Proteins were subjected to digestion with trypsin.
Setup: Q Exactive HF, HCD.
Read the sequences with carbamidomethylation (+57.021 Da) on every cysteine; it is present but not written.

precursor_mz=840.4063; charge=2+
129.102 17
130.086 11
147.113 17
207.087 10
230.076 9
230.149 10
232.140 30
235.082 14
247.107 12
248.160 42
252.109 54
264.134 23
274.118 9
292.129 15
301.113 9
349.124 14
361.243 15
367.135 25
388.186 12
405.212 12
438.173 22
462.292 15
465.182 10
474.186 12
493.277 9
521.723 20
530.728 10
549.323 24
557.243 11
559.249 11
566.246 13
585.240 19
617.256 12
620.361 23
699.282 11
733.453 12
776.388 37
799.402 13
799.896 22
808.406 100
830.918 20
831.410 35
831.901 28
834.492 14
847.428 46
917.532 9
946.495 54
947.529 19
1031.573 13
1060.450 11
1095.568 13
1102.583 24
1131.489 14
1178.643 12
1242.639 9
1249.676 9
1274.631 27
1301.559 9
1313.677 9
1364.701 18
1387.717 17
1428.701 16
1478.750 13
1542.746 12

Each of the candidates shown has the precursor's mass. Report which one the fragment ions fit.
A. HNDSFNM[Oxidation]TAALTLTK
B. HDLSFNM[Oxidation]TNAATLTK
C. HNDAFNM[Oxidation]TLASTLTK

C = HNDAFNM[Oxidation]TLASTLTK. b and y ions matched in the spectrum: 9 for A, 5 for B and 22 for C.

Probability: 99%
Annotation:
- 808.406: precursor-64^2+
- 252.109: b2
- 248.160: y2
- 367.135: b3
- 549.323: y5
- 620.361: y6
- 438.173: b4
- 521.723: b9-18^2+
- 585.240: b5
- 1364.701: y13-64
- 147.113: y1
- 129.102: y1-18
- 1428.701: y13
- 361.243: y3
- 462.292: y4
- 834.492: y8
- 349.124: b3-18
- 235.082: b2-17
- 1131.489: b10
- 566.246: b10^2+
- 1031.573: y10-64
- 1478.750: y14-64
- 1095.568: y10
- 1542.746: y14
- 474.186: b8^2+
- 1178.643: y11-64
- 699.282: b6
- 130.086: y1-17
- 557.243: b10-18^2+
- 1060.450: b9
- 230.149: y2-18
- 530.728: b9^2+
- 465.182: b8-18^2+
- 301.113: int. NDA
- 1249.676: y12-64
- 230.076: int. ND
- 1301.559: b12-18
- 917.532: y9-64
- 1313.677: y12
- 1242.639: y11